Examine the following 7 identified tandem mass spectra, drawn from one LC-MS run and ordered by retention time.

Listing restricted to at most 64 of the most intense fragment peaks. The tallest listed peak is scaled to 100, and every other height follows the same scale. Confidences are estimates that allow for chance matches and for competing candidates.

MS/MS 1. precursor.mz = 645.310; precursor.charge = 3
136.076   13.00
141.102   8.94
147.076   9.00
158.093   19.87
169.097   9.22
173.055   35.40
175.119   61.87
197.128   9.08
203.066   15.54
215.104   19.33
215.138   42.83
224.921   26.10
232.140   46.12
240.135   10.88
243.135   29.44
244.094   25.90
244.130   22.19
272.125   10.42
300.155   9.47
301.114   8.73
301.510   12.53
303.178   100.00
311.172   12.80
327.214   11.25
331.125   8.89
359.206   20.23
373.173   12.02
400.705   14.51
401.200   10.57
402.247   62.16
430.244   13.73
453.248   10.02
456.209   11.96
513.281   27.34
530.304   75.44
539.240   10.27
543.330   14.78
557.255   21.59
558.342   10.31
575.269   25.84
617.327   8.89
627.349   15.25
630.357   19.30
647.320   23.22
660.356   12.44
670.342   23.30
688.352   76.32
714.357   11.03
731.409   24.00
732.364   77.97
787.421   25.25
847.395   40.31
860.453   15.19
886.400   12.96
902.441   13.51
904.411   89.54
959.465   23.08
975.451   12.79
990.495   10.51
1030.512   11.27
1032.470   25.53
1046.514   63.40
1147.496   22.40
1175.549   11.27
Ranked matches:
  KDETTIVDGAGDSDQVAGR, 0.99
Fragment assignments: y1-NH3 at 158.093, internal-DG at 173.055, y1 at 175.119, internal-TI-H2O at 197.128, internal-DS at 203.066, internal-VD at 215.104, internal-TI at 215.138, y2 at 232.140, internal-DQ at 244.094, b2 at 244.130, internal-VDG at 272.125, internal-DGAG at 301.114, y3 at 303.178, internal-SDQ at 331.125, b3 at 373.173, y4 at 402.247, b4-H2O at 456.209, y5-NH3 at 513.281, y5 at 530.304, b5-H2O at 557.255, b5 at 575.269, a6 at 660.356, b6-H2O at 670.342, b6 at 688.352, y7-H2O at 714.357, y7 at 732.364, b7 at 787.421, y8 at 847.395, y9-H2O at 886.400, b8 at 902.441, y9 at 904.411, b9 at 959.465, y10 at 975.451, b10 at 1030.512, y11 at 1032.470, y12 at 1147.496

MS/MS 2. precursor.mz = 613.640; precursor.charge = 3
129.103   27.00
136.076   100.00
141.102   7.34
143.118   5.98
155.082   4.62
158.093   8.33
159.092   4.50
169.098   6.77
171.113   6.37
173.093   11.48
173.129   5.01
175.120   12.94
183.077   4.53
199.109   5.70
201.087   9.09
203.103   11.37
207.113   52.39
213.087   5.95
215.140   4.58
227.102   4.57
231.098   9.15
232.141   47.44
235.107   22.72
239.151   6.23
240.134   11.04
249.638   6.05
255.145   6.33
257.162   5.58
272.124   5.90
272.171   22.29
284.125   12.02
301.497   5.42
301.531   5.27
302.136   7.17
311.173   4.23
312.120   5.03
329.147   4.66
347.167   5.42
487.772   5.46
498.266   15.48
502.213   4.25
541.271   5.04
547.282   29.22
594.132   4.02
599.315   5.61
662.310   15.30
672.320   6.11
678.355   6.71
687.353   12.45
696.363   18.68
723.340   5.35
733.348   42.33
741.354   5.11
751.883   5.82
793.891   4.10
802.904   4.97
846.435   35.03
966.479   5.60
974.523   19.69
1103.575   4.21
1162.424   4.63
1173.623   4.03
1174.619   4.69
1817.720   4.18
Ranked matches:
  YATEAEAQKIADSLDGR selected as M+1, 0.99
Fragment assignments: imm Y at 136.076, internal-AT-H2O at 155.082, y1-NH3 at 158.093, internal-AT at 173.093, y1 at 175.120, internal-EA-H2O at 183.077, internal-EA at 201.087, internal-TE-CO at 203.103, a2 at 207.113, internal-TE-H2O at 213.087, internal-TE at 231.098, y2 at 232.141, b2 at 235.107, internal-QK at 257.162, internal-AEA at 272.124, internal-ATE-H2O at 284.125, internal-ATE at 302.136, internal-EAQ at 329.147, y3 at 347.167, y9++ at 487.772, y5 at 547.282, y6 at 662.310, y13-H2O++ at 678.355, y13++ at 687.353, y7 at 733.348, y14++ at 751.883, y15-NH3++ at 793.891, y8 at 846.435, y9 at 974.523, y11 at 1173.623, y11 iso1 at 1174.619

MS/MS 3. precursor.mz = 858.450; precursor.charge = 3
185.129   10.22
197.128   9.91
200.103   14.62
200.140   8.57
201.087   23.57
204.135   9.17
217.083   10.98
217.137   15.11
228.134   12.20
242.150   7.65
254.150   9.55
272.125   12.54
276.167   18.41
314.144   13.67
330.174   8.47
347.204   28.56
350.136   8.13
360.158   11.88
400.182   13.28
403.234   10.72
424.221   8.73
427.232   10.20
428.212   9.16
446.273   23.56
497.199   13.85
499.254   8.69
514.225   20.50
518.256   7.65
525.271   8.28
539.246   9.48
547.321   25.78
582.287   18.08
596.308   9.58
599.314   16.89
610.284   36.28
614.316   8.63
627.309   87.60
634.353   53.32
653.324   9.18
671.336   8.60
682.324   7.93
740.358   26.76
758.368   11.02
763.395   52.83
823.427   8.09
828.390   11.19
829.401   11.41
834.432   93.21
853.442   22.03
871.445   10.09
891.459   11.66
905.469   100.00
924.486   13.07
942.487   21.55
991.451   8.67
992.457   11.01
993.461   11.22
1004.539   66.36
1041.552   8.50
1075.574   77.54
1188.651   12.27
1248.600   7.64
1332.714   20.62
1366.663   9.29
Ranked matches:
  AEAQNIPVGSTTAGSIAVAAESTVATR selected as M+1, 0.99
Fragment assignments: internal-IA at 185.129, internal-PV at 197.128, internal-AQ at 200.103, internal-NI-CO at 200.140, b2 at 201.087, internal-ES at 217.083, internal-NI at 228.134, internal-AVA at 242.150, internal-PVG at 254.150, b3 at 272.125, y2 at 276.167, internal-AQN at 314.144, y3-NH3 at 330.174, y3 at 347.204, b4 at 400.182, internal-AQNI at 427.232, y4 at 446.273, b5-NH3 at 497.199, b5 at 514.225, y5 at 547.321, a6 at 599.314, b6-NH3 at 610.284, b6 at 627.309, y6 at 634.353, y7 at 763.395, b8 at 823.427, y8 at 834.432, y9 at 905.469, y10 at 1004.539, y11 at 1075.574, y12 at 1188.651, y14 at 1332.714, b15-H2O at 1366.663

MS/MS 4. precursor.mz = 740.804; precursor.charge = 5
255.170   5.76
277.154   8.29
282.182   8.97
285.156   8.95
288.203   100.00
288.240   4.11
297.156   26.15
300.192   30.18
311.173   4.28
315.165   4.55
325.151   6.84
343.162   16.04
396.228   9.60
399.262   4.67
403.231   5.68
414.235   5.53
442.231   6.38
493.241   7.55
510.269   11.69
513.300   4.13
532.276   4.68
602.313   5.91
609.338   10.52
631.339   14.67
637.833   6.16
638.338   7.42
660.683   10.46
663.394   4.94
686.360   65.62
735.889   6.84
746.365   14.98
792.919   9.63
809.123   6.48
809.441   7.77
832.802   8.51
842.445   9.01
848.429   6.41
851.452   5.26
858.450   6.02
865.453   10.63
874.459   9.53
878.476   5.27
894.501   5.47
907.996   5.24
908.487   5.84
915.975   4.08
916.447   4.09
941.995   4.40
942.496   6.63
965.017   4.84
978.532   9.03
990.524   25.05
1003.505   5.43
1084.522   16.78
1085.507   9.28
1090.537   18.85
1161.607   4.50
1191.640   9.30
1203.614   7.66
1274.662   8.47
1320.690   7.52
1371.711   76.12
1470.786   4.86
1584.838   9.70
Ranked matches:
  SIVVEGGVISDHKGINLPGAAVNVPALSEKDVEDLR selected as M+2, 0.95
Fragment assignments: b3-H2O at 282.182, internal-GIN at 285.156, y2 at 288.203, internal-PGAA at 297.156, b3 at 300.192, internal-NVP at 311.173, internal-VEGG at 343.162, b4 at 399.262, y3 at 403.231, internal-PGAAVN at 510.269, y4 at 532.276, y10++ at 602.313, y17+++ at 609.338, y5 at 631.339, y11++ at 637.833, y11++ iso1 at 638.338, y19+++ at 660.683, y12++ at 686.360, y13++ at 735.889, y6 at 746.365, y14++ at 792.919, y15++ at 842.445, b17-NH3++ at 851.452, y7 at 874.459, b18++ at 908.487, y18++ at 941.995, y18++ iso1 at 942.496, y19++ at 990.524, y8 at 1003.505, y9 at 1090.537, y10 at 1203.614, y11 at 1274.662, y12 at 1371.711, y13 at 1470.786, y14 at 1584.838

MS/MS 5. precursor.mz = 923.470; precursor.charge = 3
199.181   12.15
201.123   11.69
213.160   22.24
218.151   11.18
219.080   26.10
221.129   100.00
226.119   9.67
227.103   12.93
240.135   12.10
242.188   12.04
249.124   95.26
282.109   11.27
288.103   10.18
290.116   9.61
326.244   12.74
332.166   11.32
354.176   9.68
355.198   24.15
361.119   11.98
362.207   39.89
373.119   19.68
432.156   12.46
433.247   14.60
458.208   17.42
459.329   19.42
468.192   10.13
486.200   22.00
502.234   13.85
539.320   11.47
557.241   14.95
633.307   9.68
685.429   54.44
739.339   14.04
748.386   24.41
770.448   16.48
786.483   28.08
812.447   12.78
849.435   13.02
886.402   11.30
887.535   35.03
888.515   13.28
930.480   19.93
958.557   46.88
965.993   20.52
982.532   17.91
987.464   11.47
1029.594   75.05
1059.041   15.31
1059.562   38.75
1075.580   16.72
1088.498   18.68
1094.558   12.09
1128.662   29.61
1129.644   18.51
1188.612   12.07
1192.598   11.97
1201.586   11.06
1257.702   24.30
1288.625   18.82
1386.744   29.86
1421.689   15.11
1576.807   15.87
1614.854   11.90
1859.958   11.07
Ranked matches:
  TFLAM(ox)ASVAGGMDIEEVAATTPEKLAK selected as M+1, 0.99
Fragment assignments: y2-NH3 at 201.123, y2 at 218.151, internal-AM(ox) at 219.080, a2 at 221.129, internal-PE at 227.103, internal-KL at 242.188, b2 at 249.124, internal-AM(ox)A at 290.116, internal-LAM(ox) at 332.166, internal-PEK at 355.198, internal-GGMD at 361.119, b3 at 362.207, b4 at 433.247, y4 at 459.329, internal-PEKLA at 539.320, b6-H2O at 633.307, y6 at 685.429, y7 at 786.483, y8 at 887.535, y18++ at 930.480, y9 at 958.557, y19++ at 965.993, y10 at 1029.594, y21++ at 1059.041, y22++ at 1094.558, y11 at 1128.662, y12 at 1257.702, y13 at 1386.744, y15 at 1614.854, y18 at 1859.958

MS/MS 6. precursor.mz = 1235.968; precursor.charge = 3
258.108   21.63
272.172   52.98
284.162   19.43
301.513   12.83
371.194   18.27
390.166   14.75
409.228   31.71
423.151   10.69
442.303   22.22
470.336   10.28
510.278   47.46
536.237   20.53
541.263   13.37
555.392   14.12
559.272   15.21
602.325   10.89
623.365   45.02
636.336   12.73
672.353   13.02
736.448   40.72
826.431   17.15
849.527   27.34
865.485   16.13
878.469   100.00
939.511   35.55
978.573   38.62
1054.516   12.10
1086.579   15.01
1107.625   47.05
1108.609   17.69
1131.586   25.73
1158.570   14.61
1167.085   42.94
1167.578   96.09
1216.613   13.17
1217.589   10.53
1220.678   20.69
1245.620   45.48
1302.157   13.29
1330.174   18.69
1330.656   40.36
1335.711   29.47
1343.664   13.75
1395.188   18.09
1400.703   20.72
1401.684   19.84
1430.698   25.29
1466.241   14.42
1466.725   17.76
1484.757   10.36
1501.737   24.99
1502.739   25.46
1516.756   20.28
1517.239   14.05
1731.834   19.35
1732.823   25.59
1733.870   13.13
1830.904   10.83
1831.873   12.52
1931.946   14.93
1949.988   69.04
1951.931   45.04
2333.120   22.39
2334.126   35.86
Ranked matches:
  TSLQELTAAEGLGVPEYLVTETGPDHEKTFTAAAR selected as M+3, 0.90
Fragment assignments: internal-AEG at 258.108, b3-H2O at 284.162, internal-LQE at 371.194, internal-PEY at 390.166, b5-H2O at 541.263, b5 at 559.272, y6 at 636.336, b6 at 672.353, b8-H2O at 826.431, y8 at 865.485, y10 at 1131.586, y21-NH3++ at 1158.570, y21++ at 1167.085, y21++ iso1 at 1167.578, y22++ at 1216.613, y25++ at 1330.174, y12 at 1343.664, y13 at 1400.703, y14 at 1501.737, y14 iso1 at 1502.739, y16 at 1731.834, y17 at 1830.904, y21 at 2333.120, y21 iso1 at 2334.126

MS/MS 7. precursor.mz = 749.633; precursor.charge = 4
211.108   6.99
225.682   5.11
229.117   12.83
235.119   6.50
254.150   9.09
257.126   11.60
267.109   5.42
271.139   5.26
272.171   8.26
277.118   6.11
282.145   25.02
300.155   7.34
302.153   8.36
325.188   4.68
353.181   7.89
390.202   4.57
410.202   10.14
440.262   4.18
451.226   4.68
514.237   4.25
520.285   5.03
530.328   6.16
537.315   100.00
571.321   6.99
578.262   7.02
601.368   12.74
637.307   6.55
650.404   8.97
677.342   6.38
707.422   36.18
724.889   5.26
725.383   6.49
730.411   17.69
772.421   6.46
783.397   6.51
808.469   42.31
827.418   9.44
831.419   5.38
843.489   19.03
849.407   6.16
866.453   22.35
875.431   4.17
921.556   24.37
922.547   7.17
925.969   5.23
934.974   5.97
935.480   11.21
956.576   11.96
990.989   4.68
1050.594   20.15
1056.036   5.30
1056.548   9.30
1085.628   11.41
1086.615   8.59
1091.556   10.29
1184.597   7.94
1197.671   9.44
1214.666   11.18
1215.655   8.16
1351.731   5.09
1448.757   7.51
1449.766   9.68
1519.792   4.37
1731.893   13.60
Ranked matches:
  EVAAGAQWALEHPDAPHEELLEALIER selected as M+1, 0.99
Fragment assignments: b2-H2O at 211.108, b2 at 229.117, internal-GAQ at 257.126, internal-AAGA at 271.139, b3-H2O at 282.145, b3 at 300.155, b4-H2O at 353.181, b5-H2O at 410.202, internal-ALEH at 451.226, y4 at 530.328, y5 at 601.368, b18+++ at 637.307, y12++ at 724.889, y6 at 730.411, y7 at 843.489, y15++ at 866.453, y23+++ at 875.431, y16-H2O++ at 925.969, y16++ at 934.974, y16++ iso1 at 935.480, y8 at 956.576, y17-NH3++ at 990.989, y18++ at 1056.036, y9 at 1085.628, y19++ at 1091.556, y20++ at 1184.597, y10 at 1214.666, y11 at 1351.731, y12 at 1448.757, y12 iso1 at 1449.766, y13 at 1519.792, y15 at 1731.893

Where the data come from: Biological source: Streptomyces peucetius subsp. caesius. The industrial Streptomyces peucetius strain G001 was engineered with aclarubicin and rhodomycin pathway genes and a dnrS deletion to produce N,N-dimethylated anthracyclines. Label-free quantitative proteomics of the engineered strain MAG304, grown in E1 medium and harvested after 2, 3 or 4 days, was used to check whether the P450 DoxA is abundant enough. Digestion was done with trypsin. Fragment spectra were generated by HCD and measured on Q Exactive HF.